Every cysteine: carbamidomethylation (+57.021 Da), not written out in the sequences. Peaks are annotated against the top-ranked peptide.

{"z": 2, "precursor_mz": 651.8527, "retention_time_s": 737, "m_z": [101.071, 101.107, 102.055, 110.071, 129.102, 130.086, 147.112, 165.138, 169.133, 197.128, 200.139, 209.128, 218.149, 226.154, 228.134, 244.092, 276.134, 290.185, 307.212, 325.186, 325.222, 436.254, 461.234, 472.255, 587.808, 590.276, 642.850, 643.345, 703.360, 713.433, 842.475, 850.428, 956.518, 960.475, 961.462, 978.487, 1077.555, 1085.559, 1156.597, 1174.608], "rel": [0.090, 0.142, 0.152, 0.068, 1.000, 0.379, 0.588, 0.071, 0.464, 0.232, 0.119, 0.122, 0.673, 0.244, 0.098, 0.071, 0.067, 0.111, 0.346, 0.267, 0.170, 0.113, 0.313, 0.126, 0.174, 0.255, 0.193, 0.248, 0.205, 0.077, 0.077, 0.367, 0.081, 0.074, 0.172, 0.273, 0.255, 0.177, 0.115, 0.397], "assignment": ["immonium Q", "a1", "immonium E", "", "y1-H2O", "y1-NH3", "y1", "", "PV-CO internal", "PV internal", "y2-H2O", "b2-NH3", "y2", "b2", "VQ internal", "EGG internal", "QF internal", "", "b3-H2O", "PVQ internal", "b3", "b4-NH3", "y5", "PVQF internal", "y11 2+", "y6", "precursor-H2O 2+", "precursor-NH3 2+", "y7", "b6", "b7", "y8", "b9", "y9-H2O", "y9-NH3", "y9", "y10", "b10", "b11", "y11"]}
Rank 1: KPVQFIEGGEAK [0.90]
Molecular formula: C59H95N15O18 | Calculated mass: 1301.6980 Da | Precursor mass error: -5.4 ppm | Share of listed intensity explained: 97% | Backbone bonds with an ion: 10 of 11 | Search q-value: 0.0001 | From protein: TldD/PmbA family protein, putative (COPRO5265_0060, B5Y6N5) | Species: Coprothermobacter proteolyticus | Residues the ladder does not order: none

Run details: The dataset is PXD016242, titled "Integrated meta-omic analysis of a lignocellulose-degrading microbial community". The sample: organism: SEM1b microbial consortium (Ruminiclostridium thermocellum, Coprothermobacter proteolyticus, Methanothermobacter thermautotrophicus and others); material: cells from culture; medium: spruce cellulose medium; time: 18 h. Enzyme: trypsin. Mass spectrometer: Q Exactive. Fragmentation method: HCD.